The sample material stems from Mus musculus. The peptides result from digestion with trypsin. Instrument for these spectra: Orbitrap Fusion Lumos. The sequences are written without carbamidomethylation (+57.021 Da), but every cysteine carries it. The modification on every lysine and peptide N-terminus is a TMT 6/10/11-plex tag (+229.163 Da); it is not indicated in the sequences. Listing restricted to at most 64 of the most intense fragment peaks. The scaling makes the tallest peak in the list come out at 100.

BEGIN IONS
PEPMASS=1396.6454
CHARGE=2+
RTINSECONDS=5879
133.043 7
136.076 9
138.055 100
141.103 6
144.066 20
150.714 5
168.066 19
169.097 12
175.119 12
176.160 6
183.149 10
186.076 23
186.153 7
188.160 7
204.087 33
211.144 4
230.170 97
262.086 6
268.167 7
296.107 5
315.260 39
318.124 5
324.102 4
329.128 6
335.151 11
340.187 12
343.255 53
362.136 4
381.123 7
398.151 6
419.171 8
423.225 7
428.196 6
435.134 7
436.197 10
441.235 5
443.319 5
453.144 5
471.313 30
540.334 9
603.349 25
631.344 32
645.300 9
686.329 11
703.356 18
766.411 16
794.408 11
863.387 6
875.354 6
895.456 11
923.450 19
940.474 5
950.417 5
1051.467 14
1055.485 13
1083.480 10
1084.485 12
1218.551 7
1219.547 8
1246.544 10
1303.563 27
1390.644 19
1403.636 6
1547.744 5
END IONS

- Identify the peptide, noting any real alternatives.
  LQCYECYGVPIETSCPAVTCR, almost certain

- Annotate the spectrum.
  175.119: y1 +R, 335.151: y2 +C, 436.197: y3 +T, 703.356: y6 +PAV, 863.387: y7 +C, 950.417: y8 +S, 1051.467: y9 +T, 1390.644: y12 +PIE, 343.255: b1 +L, 471.313: b2 +Q, 631.344: b3 +C, 794.408: b4 +Y, 923.450: b5 +E, 1083.480: b6 +C, 1246.544: b7 +Y, 1303.563: b8 +G, 318.124: y2-17, 419.171: y3-17, 686.329: y6-17, 315.260: a1, 443.319: a2, 603.349: a3, 766.411: a4, 895.456: a5, 1055.485: a6, 1218.551: a7, 141.103: PA-28 internal, 169.097: PA internal, 183.149: PI-28 internal, 211.144: PI internal, 262.086: TC internal, 268.167: PAV internal, 296.107: CY-28 internal, 324.102: CY internal, 329.128: CPA internal, 340.187: PIE internal, 381.123: CYG internal, 428.196: CPAV internal, 435.134: CYE-18 internal, 441.235: PIET internal, 453.144: CYE internal, 133.043: imm C(cam), 136.076: imm Y, 230.170: intact tag, 1084.485: b6 iso1, 1219.547: a7 iso1

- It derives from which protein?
  Lymphocyte antigen 6C1 (Ly6c1, P0CW02), residues 27 to 47; the same sequence is also encoded elsewhere (other genes: 2).

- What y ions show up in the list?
  y1, y2, y3, y6, y7, y8, y9 and y12.

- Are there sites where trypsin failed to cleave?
  None were missed.

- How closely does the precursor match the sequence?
  Calc. m/z 1396.6393, error +4.4 ppm.